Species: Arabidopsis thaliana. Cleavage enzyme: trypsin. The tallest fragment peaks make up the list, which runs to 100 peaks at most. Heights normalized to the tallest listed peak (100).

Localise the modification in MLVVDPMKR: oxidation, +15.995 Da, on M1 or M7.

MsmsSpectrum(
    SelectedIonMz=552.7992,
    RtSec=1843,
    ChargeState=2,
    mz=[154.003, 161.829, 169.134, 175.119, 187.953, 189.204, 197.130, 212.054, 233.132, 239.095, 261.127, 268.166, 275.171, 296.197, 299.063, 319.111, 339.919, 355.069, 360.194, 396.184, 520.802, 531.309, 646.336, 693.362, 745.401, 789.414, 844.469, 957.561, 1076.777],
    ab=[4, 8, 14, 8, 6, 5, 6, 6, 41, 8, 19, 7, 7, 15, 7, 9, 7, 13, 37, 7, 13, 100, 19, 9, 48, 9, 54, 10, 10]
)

The modification is located at M1, i.e. M[+15.9949]LVVDPMKR. A modification at M1 accounts for y(4) at 531.309, y(6) at 745.401 and y(7) at 844.469, whereas one at M7 does not.

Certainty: 99%
Annotated peaks: y(4) at 531.309; y(7) at 844.469; y(6) at 745.401; a(2) at 233.132; b(3) at 360.194; b(2) at 261.127; y(5) at 646.336; b(3)-CH4SO at 296.197; p-CH4SO(2+) at 520.802; y(8) at 957.561; y(1) at 175.119; b(2)-CH4SO at 197.130